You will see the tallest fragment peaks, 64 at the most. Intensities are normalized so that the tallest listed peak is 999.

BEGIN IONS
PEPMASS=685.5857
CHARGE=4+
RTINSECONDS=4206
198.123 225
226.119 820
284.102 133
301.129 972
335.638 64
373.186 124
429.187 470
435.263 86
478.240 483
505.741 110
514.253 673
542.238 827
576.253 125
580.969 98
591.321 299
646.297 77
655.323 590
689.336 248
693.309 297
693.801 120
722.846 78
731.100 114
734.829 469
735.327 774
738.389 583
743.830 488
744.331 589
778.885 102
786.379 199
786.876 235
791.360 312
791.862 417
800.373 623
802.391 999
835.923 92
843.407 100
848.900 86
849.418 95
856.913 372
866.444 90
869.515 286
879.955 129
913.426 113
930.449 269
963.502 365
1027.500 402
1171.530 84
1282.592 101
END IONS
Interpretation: YHQFIVEC[Carbamidomethyl]HGNTLLPQFLGM[Oxidation]YR
Match probability: 0.99
Formula: C125H183N33O33S2
Precursor error: +1.4 ppm
Bonds covered: 12 of 21
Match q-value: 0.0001
Precursor neutral mass: 2738.314 Da
Peak labels:
- y4, 542.238
- y5, 655.323
- y6, 802.391
- y7, 930.449
- y8, 1027.500
- y8^2, 514.253
- b2, 301.129
- b3, 429.187
- b4, 576.253
- b5, 689.336
- b11^2, 693.309
- b12^2, 743.830
- b13^2, 800.373
- b14^2, 856.913
- y4-64, 478.240
- y5-64, 591.321
- y6-64, 738.389
- y7-17, 913.426
- y8-64, 963.502
- y8-17^2, 505.741
- b12-18^2, 734.829
- b13-18^2, 791.360
- b13-17^2, 791.862
- PQ-28 internal, 198.123
- PQ internal, 226.119
- PQF internal, 373.186
- b12-18^2 isotope, 735.327
- b12^2 isotope, 744.331

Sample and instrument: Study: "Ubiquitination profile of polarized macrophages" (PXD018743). The biological source of the sample is Mus musculus. Conditions of this sample: material: macrophages; treatment: lipopolysaccharide; extract: K-ε-GG ubiquitin remnant peptide enrichment. The proteins were cleaved with trypsin. Instrument and fragmentation method: Q Exactive, HCD.